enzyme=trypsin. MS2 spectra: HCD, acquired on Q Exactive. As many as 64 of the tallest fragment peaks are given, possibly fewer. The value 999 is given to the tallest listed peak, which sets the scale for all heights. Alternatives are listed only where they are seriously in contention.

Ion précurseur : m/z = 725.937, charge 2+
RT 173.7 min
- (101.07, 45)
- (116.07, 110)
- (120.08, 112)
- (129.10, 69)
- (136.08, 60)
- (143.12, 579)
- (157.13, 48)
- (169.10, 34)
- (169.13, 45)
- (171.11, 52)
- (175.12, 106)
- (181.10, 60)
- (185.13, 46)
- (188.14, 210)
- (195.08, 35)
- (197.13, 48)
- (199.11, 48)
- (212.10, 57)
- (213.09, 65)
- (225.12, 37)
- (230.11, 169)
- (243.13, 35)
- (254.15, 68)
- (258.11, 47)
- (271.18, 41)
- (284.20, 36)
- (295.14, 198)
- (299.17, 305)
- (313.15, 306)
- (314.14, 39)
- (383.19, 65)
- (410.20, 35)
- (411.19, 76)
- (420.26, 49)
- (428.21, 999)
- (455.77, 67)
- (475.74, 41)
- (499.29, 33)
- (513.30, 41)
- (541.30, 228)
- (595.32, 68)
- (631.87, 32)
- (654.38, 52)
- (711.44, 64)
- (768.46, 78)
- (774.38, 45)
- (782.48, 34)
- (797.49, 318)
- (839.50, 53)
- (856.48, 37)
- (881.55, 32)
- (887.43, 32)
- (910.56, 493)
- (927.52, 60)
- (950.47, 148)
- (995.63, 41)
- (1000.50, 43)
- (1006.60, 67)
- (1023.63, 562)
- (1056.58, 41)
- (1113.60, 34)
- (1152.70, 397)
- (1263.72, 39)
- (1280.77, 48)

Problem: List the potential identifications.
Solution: [+57.0215]-LQEILAPEIIVR, probability 0.90

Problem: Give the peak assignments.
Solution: 101.07 is imm. Q, 143.12 is a1, 157.13 is int. LA-CO, 169.10 is int. AP, 171.11 is b1, 175.12 is y1, 185.13 is int. LA, 225.12 is int. EI-H2O, 230.11 is int. QE-CO, 243.13 is int. EI, 258.11 is int. QE, 271.18 is a2, 299.17 is b2, 410.20 is b3-H2O, 411.19 is b3-NH3, 428.21 is b3, 513.30 is a4, 541.30 is b4, 631.87 is y11-H2O^2, 654.38 is b5, 797.49 is y7, 910.56 is y8, 1152.70 is y10, 1263.72 is y11-NH3, 1280.77 is y11

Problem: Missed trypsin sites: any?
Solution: Count: 0.

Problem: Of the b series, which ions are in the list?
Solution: b1, b2, b3, b4 and b5.

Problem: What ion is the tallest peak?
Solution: At m/z 428.21 the ion is b3, which denotes the first 3 residues (LQE), charge 1+.

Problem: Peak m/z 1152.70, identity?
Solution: The m/z 1152.70 peak is y10, meaning the last 10 residues (EILAPEIIVR), charge 1+.